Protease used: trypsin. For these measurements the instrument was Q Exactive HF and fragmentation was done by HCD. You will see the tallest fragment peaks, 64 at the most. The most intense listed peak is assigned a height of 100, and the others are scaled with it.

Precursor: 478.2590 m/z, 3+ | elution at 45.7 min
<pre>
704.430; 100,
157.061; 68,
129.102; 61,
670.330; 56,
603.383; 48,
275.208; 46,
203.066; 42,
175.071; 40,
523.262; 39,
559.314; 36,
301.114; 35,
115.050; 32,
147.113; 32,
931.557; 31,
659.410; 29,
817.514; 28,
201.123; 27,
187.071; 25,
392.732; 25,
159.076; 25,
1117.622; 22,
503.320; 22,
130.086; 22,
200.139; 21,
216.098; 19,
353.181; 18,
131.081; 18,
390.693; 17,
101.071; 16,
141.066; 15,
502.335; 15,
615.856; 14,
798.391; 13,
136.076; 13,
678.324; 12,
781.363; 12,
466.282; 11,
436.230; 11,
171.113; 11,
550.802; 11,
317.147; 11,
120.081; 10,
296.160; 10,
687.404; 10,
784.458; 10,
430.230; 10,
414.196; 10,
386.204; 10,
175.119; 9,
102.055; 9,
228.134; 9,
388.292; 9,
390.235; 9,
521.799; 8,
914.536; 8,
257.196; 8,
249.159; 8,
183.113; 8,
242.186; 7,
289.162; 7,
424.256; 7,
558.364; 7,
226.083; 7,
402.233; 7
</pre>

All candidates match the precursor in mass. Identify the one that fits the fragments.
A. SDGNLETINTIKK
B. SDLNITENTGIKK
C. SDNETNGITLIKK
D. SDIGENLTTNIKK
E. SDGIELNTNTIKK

Choice D (SDIGENLTTNIKK).

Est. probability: 0.99
Peak annotations: Imm-E = 102.06; y1-H2O = 129.10; y1-NH3 = 130.09; y1 = 147.11; a2 = 175.07; b2 = 203.07; y2-H2O = 257.20; y2 = 275.21; internal GEN = 301.11; internal TTN = 317.15; y3 = 388.29; internal IGEN = 414.20; internal NLTT = 430.23; y8++ = 466.28; y4 = 502.34; y9-H2O++ = 521.80; y10-NH3++ = 550.80; y10++ = 559.31; y5 = 603.38; y11++ = 615.86; y6-NH3 = 687.40; y6 = 704.43; y7 = 817.51; y8-NH3 = 914.54; y8 = 931.56; y10 = 1117.62
Likely co-fragmented peptide: ASQFSFNR, 2+, precursor 478.73. Ions: b2 = 159.08; y1 = 175.12; y2 = 289.16; y3 = 436.23; y4 = 523.26; y5 = 670.33; y6 = 798.39